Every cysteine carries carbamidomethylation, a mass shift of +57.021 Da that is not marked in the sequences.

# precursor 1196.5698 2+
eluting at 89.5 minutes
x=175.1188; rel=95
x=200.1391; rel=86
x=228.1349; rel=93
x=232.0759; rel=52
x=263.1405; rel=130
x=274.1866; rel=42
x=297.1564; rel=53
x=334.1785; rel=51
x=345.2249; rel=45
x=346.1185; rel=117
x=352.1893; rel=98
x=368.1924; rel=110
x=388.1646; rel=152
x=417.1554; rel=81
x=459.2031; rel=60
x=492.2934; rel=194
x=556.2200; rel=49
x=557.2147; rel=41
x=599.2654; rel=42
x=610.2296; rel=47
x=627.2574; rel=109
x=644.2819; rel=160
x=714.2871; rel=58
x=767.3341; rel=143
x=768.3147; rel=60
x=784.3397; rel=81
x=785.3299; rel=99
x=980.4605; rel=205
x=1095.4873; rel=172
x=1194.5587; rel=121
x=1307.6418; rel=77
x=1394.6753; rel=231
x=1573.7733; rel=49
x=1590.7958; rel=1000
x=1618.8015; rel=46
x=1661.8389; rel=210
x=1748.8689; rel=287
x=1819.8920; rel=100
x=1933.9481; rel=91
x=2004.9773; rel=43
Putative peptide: NLCANASAPVSLVDNVCDFAVR
Est. probability: 99%
Other candidates: nothing close
Intensity explained: 83%
Cleavages seen: 16 of 21
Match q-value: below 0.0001
From protein: Uncharacterized protein (MXAN_4150, Q1D4U8)
Protein positions: 159-180
Protein's organism: Myxococcus xanthus
Measured neutral mass: 2391.125 Da
Stretches of unproven order: N1-L2, P9-V10, N15-D18
Labelled peaks: 1590.80 -> y14, 1748.87 -> y16, 1394.68 -> y12, 1661.84 -> y15, 980.46 -> y8, 492.29 -> y4, 1095.49 -> y9, 644.28 -> b6, 388.16 -> b3, 1194.56 -> y10, 346.12 -> CAN internal, 627.26 -> b6-17, 1819.89 -> y17, 785.33 -> b8-17, 175.12 -> y1, 228.13 -> b2, 1933.95 -> y18, 200.14 -> a2, 784.34 -> b8-18, 417.16 -> CANA internal, 1307.64 -> y11, 459.20 -> b4, 714.29 -> b7-17, 232.08 -> CA internal, 1573.77 -> y14-17, 556.22 -> b5-17, 345.22 -> y3, 2004.98 -> y19, 274.19 -> y2

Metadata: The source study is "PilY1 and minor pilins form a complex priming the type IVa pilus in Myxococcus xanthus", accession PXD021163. The biological source of the sample is Myxococcus xanthus DK 1622. Cells lysed in 2% SLS at 95 °C, reduced (TCEP), alkylated (iodoacetamide), acetone precipitated, trypsin digested, C18 desalted; nanoLC C18 120 min gradient on Q Exactive Plus, data-dependent MS/MS, label-free quantification (iBAQ). Sample details: strain: DK1622 derivative. Enzyme used for proteolysis: trypsin.